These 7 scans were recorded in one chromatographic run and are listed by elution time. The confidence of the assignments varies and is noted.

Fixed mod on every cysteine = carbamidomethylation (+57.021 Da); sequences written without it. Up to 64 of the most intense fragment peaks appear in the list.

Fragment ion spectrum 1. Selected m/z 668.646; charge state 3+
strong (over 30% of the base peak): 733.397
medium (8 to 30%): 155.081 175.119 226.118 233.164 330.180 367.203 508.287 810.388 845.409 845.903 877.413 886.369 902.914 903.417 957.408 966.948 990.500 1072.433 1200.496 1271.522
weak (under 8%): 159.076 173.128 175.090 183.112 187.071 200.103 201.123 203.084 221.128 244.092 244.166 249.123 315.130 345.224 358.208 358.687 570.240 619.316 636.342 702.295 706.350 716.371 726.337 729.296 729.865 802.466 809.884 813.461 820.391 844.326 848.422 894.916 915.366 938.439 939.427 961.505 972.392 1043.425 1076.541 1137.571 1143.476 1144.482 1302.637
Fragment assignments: y1+ 175.12; y3+ 345.22; y4+ 508.29; y5+ 636.34; y6+ 733.40; y6++ 367.20; y7+ 848.42; y8+ 961.51; y9+ 1076.54; y11+ 1302.64; y12++ 729.87; y13++ 809.88; y14++ 845.41; y15++ 902.91; y16++ 938.44; y17++ 966.95; b3+ 200.10; b4+ 315.13; b7+ 702.30; b10+ 1043.43; b12+ 1271.52; y5-NH3+ 619.32; y6-NH3+ 716.37; y6-NH3++ 358.69; b11-NH3++ 570.24; int(AD-CO) 159.08; int(AD) 187.07; int(PQ) 226.12; int(GAD) 244.09; y13++ iso1 810.39; y14++ iso1 845.90; y15++ iso1 903.42
First choice: AGADACRPEDLDPQYGLR
Match confidence: 99%
Not ruled out: nothing close
Molecular formula: C83H130N26O30S; Cleavages seen: 15 of 17; Protein match: DNA gyrase subunit A (gyrA, P48372); Location: 428-445; Order taken from the database: P8-E9, G16-L17

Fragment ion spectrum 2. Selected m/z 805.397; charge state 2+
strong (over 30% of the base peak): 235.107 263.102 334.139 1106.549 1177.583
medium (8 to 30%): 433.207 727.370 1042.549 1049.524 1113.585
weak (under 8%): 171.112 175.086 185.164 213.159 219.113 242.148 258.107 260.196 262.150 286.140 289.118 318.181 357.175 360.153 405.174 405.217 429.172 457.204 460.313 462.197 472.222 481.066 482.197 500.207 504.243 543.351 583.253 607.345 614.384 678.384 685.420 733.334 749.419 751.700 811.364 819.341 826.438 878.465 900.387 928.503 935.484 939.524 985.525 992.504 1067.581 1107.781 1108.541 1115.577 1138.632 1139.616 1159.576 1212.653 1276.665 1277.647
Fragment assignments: y2+ 260.20; y4+ 460.31; y5+ 607.35; y6+ 678.38; y7+ 749.42; y8+ 878.47; y9+ 935.48; y10+ 992.50; y11+ 1049.52; y12+ 1106.55; y13+ 1177.58; b2+ 263.10; b3+ 334.14; b4+ 433.21; b5+ 504.24; y5-CH4SO+ 543.35; y6-CH4SO+ 614.38; y7-CH4SO+ 685.42; y10-CH4SO+ 928.50; y11-CH4SO+ 985.53; y12-CH4SO+ 1042.55; y13-CH4SO+ 1113.59; y13-H2O+ 1159.58; y14-CH4SO+ 1212.65; a2+ 235.11; int(AV) 171.11; int(VL-CO) 185.16; int(VL) 213.16; int(FA) 219.11; int(AVA) 242.15; int(GEA) 258.11; int(FAV) 318.18
First choice: DFAVAGGGGEAAM[+15.9949]TVLK
Match confidence: 99%
Not ruled out: nothing close
Molecular formula: C69H112N18O24S; Cleavages seen: 13 of 16; Protein match: Probable sugar-binding periplasmic protein (PA3190, Q9HZ48); Location: 59-75; Order taken from the database: D1-F2, T14-V15, L16-K17

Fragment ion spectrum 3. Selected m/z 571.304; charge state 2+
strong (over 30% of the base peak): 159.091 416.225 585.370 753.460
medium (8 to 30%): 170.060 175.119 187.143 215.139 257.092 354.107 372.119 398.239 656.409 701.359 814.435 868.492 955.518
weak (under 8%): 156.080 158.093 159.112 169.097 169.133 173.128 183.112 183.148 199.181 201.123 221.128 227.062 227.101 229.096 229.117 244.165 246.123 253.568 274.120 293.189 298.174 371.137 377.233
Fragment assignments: y1+ 175.12; y5+ 585.37; y5++ 293.19; y6+ 656.41; y7+ 753.46; y7++ 377.23; y8+ 868.49; y9+ 955.52; b2+ 274.12; y1-NH3+ 158.09; b3-H2O+ 371.14; a2+ 246.12; int(PA) 169.10; int(SL-CO) 173.13; int(SL-H2O) 183.11; int(SL) 201.12; int(PSL) 298.17; W immonium 159.09
First choice: WSDPAPSLLR
Match confidence: 99%
Not ruled out: nothing close
Molecular formula: C52H80N14O15; Cleavages seen: 6 of 9; Protein match: ABC-type transport auxiliary lipoprotein component domain-containing protein (PA3214, Q9HZ26); Location: 91-100; Order taken from the database: P6-L9

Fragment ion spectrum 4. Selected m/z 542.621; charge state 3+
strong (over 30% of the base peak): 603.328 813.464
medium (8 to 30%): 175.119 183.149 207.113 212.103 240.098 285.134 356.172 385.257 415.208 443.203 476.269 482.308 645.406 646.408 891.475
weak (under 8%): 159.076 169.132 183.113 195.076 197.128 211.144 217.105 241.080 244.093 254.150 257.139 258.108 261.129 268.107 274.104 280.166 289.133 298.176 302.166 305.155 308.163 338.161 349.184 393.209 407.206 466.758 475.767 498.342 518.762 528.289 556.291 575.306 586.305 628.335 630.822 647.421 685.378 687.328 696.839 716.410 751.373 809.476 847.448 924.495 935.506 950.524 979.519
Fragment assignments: y1+ 175.12; y3+ 407.21; y5+ 603.33; y5++ 302.17; y6+ 716.41; y7+ 813.46; y8+ 950.52; y8++ 475.77; y11++ 628.34; b2+ 258.11; y2-NH3+ 289.13; y5-NH3+ 586.31; y8-H2O++ 466.76; b2-H2O+ 240.10; b2-NH3+ 241.08; int(SA) 159.08; int(PV-CO) 169.13; int(PL-CO) 183.15; int(PV) 197.13; int(PL) 211.14; int(FH-CO) 257.14; int(PVT-H2O) 280.17; int(FH) 285.13; int(PVT) 298.18; int(AFH) 356.17; int(SAFH) 443.20
First choice: EQLSAFHPLPVTMR
Match confidence: 99%
Not ruled out: nothing close
Molecular formula: C73H116N20O20S; Cleavages seen: 8 of 13; Protein match: phosphoenolpyruvate--protein phosphotransferase (ptsP, G3XD36); Location: 493-506; Order taken from the database: E1-Q2, S4-F6, P10-V11, T12-M13

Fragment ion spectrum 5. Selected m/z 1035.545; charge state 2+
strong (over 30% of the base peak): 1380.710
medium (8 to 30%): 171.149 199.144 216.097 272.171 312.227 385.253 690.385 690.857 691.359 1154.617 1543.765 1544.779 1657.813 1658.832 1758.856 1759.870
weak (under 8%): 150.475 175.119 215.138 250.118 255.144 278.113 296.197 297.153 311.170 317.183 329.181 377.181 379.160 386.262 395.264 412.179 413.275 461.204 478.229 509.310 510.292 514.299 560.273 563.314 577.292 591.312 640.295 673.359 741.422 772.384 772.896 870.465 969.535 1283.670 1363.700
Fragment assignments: y1+ 175.12; y2+ 272.17; y3+ 385.25; y4+ 514.30; y6+ 741.42; y7+ 870.47; y8+ 969.54; y10+ 1154.62; y12+ 1380.71; y12++ 690.86; y13+ 1543.77; y13++ 772.38; y14+ 1657.81; y15+ 1758.86; b2+ 199.14; b3+ 312.23; b4+ 413.28; b6+ 690.39; y2-NH3+ 255.14; b4-H2O+ 395.26; b5-H2O+ 509.31; b5-NH3+ 510.29; b6-NH3+ 673.36; a2+ 171.15; int(IT) 215.14; int(TN) 216.10; int(NY-CO) 250.12; int(NY) 278.11; int(ITN-H2O) 311.17; int(ITN) 329.18; int(TNY) 379.16; int(PEGQ) 412.18; int(PEGQVE) 640.30; y13+ iso1 1544.78; y15+ iso1 1759.87
First choice: VVITNYPEGQVENLELPR
Match confidence: 99%
Not ruled out: nothing close
Molecular formula: C92H148N24O30; Cleavages seen: 13 of 17; Protein match: Glutamine--tRNA ligase (glnS, Q9I2U8); Location: 353-370; Order taken from the database: P7-E8, G9-Q10, N13-L14

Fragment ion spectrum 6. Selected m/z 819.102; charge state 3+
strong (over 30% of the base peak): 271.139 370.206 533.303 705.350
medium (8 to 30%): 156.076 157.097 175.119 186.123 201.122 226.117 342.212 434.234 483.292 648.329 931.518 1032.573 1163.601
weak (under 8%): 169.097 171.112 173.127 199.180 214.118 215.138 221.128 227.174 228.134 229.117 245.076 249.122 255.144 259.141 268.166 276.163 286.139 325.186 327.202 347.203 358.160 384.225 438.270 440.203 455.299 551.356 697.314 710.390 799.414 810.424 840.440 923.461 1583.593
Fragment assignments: y1+ 175.12; y2+ 276.16; y3+ 347.20; y4+ 434.23; y5+ 533.30; y6+ 648.33; y7+ 705.35; y9+ 931.52; y10+ 1032.57; y11+ 1163.60; b2+ 157.10; b3+ 271.14; b4+ 370.21; b5+ 483.29; b8+ 840.44; y2-NH3+ 259.14; y16-H2O++ 799.41; a4+ 342.21; a5+ 455.30; int(LG) 171.11; int(VN-CO) 186.12; int(IL-CO) 199.18; int(LD-CO) 201.12; int(VN) 214.12; int(TL) 215.14; int(PQ) 226.12; int(IL) 227.17; int(LGG) 228.13; int(LD) 229.12; int(DE) 245.08; int(LGD) 286.14; int(LGGP) 325.19; int(NVI) 327.20; int(LDE) 358.16
First choice: GVNVILDELGGPQMTLLGDVSATR
Match confidence: 99%
Not ruled out: nothing close
Molecular formula: C105H179N29O36S; Cleavages seen: 15 of 23; Protein match: Probable oxidoreductase (PA2491, Q9I0Z1); Location: 214-237; Order taken from the database: G1-V2, L6-E8, L9-Q13

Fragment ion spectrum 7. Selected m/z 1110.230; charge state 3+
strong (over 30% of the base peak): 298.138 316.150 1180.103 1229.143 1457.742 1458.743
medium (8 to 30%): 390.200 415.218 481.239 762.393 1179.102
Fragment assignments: y3+ 390.20; y7+ 762.39; y22++ 1179.10; y27++ 1457.74; b3+ 316.15; b4+ 415.22; b3-H2O+ 298.14
First choice: DSLVTDEIVFLSAIEEADHVIAQASATLNEK
Match confidence: 60%
Not ruled out: nothing close

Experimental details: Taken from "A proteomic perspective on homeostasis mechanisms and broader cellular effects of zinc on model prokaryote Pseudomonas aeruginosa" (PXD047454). The sample was taken from Pseudomonas aeruginosa PAO1. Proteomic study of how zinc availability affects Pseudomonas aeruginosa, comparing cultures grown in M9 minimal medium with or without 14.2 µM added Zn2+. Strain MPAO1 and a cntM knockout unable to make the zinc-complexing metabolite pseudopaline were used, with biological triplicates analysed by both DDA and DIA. Recorded for this sample: material: cells; medium: M9 minimal medium; time: 16 h (mid-log phase). Digestion of the proteins employed trypsin. Spectra from Q Exactive.